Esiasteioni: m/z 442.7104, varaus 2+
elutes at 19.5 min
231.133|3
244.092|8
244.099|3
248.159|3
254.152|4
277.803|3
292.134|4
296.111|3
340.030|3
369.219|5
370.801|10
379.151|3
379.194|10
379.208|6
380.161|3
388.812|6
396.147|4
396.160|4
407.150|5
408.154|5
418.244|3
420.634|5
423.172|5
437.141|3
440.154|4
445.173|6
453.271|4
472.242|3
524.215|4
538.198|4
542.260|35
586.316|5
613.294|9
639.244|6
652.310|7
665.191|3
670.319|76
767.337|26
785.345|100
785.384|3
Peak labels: int(IYSC[+57.0215]) = 524.22; y5-18 = 652.31; y5 = 670.32; y6-18 = 767.34; y6 = 785.35
Candidate sequences:
* VDIYSC[+57.0215]K [fair]
Observed mass: 883.406 Da

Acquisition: Species sampled: Bos taurus. The protease used was trypsin. The instrument used was timsTOF.